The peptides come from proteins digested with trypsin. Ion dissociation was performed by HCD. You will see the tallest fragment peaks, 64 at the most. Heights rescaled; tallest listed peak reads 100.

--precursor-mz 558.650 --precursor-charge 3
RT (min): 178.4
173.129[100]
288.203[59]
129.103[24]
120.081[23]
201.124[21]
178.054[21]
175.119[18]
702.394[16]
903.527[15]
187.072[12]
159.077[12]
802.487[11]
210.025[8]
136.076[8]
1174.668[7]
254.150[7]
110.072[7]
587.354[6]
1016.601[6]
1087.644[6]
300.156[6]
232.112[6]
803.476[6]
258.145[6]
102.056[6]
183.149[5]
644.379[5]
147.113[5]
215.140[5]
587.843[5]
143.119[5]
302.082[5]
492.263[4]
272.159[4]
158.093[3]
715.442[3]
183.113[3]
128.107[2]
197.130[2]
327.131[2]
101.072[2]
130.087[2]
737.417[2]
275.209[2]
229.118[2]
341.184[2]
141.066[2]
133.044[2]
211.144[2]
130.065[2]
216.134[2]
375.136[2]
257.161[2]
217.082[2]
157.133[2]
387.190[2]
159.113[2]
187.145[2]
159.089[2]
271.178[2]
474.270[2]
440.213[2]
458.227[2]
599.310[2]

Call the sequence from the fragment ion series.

The precursor at m/z 558.650 with charge 3+ has a neutral mass of 1672.928 Da.

y ladder as read from the C-terminus, with water plus a proton (19.018) as the base:
y1 175.119: +156.101 = R
y2 288.203: +113.084 = L/I
y ion 474.270: +186.067 = a gap (could be W, or A + D, or E + G, in either order)
y ion 587.354: +113.084 = L/I
y ion 715.442: +128.088 = K
y ion 802.487: +87.045 = S
y ion 903.527: +101.040 = T
y ion 1016.601: +113.074 = L/I
y ion 1087.644: +71.043 = A
y ion 1174.668: +87.024 = S
Mass difference, last y ion to MH+: 499.27 = unidentified residues

b ions, from the N-terminus, starting at a proton (1.007):
b2 201.124: +200.117 = a gap (could be L/I + S, or T + V, in either order)
b3 258.145: +57.021 = G
b4 387.190: +129.045 = E

Between the cleavages of b 387.190 and y 1174.668, by the precursor mass: 113.08 = L/I

Result: [200.117]GELSALTSKL[186.067]LR, incomplete where a mass is shown. Read L as L or I.

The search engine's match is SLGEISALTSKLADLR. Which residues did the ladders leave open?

200.117 Da is SL, whose residues add up to 200.116.
186.067 Da is AD, whose residues add up to 186.064.
Calculated mass 1672.936 Da; observed 1672.928 Da.

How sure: very high, 99%
Ions assigned:
E immonium: 102.056
internal-SA-H2O: 141.066
y(1)-NH3: 158.093
internal-SA: 159.077
a(2): 173.129
y(1): 175.119
b(2)-H2O: 183.113
internal-GE: 187.072
internal-LT-CO: 187.145
internal-LT-H2O: 197.130
b(2): 201.124
internal-LT: 215.140
internal-SK: 216.134
internal-DL: 229.118
internal-ISA-H2O: 254.150
b(3): 258.145
y(2)-NH3: 271.178
internal-ISA: 272.159
y(2): 288.203
internal-LGE: 300.156
b(4): 387.190
y(4): 474.270
y(5): 587.354
y(11)^2: 587.843
y(12)^2: 644.379
y(6): 715.442
y(14)^2: 737.417
y(7): 802.487
y(8): 903.527
y(9): 1016.601
y(10): 1087.644
y(11): 1174.668